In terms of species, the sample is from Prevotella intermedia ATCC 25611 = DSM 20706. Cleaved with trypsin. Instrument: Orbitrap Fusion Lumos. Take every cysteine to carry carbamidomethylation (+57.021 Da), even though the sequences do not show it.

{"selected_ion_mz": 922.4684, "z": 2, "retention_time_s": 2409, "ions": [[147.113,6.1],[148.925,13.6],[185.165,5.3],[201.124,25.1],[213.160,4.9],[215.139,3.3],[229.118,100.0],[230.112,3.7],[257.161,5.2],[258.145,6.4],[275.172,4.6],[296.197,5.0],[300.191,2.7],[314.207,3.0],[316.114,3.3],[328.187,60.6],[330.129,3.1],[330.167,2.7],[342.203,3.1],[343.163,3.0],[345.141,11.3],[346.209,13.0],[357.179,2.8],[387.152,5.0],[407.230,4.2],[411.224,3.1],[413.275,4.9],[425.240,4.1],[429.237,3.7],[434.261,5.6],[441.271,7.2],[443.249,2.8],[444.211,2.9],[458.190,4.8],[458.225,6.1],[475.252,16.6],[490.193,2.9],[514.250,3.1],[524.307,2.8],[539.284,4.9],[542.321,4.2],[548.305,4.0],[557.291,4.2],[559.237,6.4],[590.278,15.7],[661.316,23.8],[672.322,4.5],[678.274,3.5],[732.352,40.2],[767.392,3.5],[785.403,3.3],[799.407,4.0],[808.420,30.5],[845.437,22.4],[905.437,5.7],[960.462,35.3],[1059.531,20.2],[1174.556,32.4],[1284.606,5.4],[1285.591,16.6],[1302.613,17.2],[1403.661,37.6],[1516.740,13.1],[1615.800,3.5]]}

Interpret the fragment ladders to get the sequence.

Charge 2+ and m/z 922.4684 put the neutral mass of the precursor at 1842.922 Da.

y ions: C-terminus first, starting mass water plus a proton (19.018):
y1 147.113: +128.095 = K
y2 275.172: +128.059 = Q
y3 346.209: +71.037 = A
y4 475.252: +129.043 = E
y5 590.278: +115.026 = D
y6 661.316: +71.038 = A
y7 732.352: +71.036 = A
y8 845.437: +113.085 = L/I
y9 960.462: +115.025 = D
y10 1059.531: +99.069 = V
y11 1174.556: +115.025 = D
y12 1302.613: +128.057 = Q
y13 1403.661: +101.048 = T
y14 1516.740: +113.079 = L/I
Intact peptide (MH+) less the final y ion: 327.19 = an unread stretch

b ladder, starting at 1.007 for a proton, read from the N-terminus:
b2 229.118: +228.111 = tentatively D + L/I, or E + V, or M + P, order unknown
b3 328.187: +99.069 = V
b4 441.271: +113.084 = L/I
b5 542.321: +101.050 = T
b7 785.403: +243.082 = tentatively D + Q, or E + N, or G + W, order unknown

So far the sequence reads (228.111 Da)VLTQDVDLAADEAQK, with masses in place of the unread parts. L stands for leucine or isoleucine, which have the same mass.

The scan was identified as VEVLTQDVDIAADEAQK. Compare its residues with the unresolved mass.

228.111 = VE (calculated 228.111)
The whole peptide comes to 1842.921 Da, against 1842.922 measured.

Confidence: secure, 99%
Fragment matches:
y1+: 147.113
int VL-CO: 185.165
a2+: 201.124
int VL: 213.160
int LT: 215.139
b2+: 229.118
int TQ: 230.112
y2-H2O+: 257.161
y2-NH3+: 258.145
y2+: 275.172
int VLT-H2O: 296.197
a3+: 300.191
int VLT: 314.207
int ADE: 316.114
b3+: 328.187
int DVD: 330.129
int EVL: 342.203
int QDV: 343.163
int TQD: 345.141
y3+: 346.209
int AADE: 387.152
a4+: 413.275
b4+: 441.271
int EVLT: 443.249
int TQDV: 444.211
int QDVD: 458.190
y4-NH3+: 458.225
y4+: 475.252
b5-H2O+: 524.307
b5+: 542.321
y5+: 590.278
y6+: 661.316
y7+: 732.352
b7-H2O+: 767.392
b7+: 785.403
y15-H2O++: 799.407
y15++: 808.420
y8+: 845.437
y9+: 960.462
y10+: 1059.531
y11+: 1174.556
y12-H2O+: 1284.606
y12-NH3+: 1285.591
y12+: 1302.613
y13+: 1403.661
y14+: 1516.740